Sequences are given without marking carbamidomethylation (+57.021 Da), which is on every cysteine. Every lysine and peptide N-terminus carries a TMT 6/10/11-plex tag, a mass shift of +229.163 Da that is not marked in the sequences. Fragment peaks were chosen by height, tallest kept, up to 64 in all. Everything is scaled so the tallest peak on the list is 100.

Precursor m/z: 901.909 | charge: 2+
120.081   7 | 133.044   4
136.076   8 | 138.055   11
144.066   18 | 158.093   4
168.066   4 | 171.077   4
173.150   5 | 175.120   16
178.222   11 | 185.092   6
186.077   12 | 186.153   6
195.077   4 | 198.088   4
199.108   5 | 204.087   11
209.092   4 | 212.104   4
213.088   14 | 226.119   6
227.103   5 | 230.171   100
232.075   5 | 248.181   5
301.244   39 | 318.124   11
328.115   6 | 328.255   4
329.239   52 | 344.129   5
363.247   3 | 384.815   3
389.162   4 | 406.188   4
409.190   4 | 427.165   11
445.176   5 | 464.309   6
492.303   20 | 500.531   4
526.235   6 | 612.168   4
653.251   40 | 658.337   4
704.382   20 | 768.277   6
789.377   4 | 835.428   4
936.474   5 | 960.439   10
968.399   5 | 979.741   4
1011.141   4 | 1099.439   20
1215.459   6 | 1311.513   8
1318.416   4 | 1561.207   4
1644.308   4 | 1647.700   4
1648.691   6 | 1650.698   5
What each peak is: 175.120 [y1 +R], 406.188 [y3 +AC], 653.251 [y5 +SC], 768.277 [y6 +D], 968.399 [y8 +TV], 1099.439 [y9 +M], 1311.513 [y11 +PN[Deamidated]], 329.239 [b1 +V], 492.303 [b2 +Y], 704.382 [b4 +PN[Deamidated]], 835.428 [b5 +M], 936.474 [b6 +T], 158.093 [y1-NH3], 318.124 [y2-NH3], 389.162 [y3-NH3], 301.244 [a1], 464.309 [a2], 185.092 [internal-PN[Deamidated]-CO], 213.088 [internal-PN[Deamidated]], 232.075 [internal-CA], 344.129 [internal-PN[Deamidated]M], 445.176 [internal-PN[Deamidated]MT], 133.044 [imm(C(cam))], 136.076 [imm(Y)], 230.171 [cleaved tag]
Interpretation: VYPN[Deamidated]MTVDSCACR - firm
Modified residues: deamidation on N4 | Theoretical neutral mass: 1801.8000 Da | Share of listed intensity explained: 64% | Cleavages seen: 9 of 12 | Organism: Mus musculus | Precursor neutral mass: 1801.803 Da | Residues the ladder does not order: P3-N4, S9-C10, A11-C12

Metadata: The sample material stems from Mus musculus. Recorded for this sample: strain: C57BL/6J; material: pancreatic islets.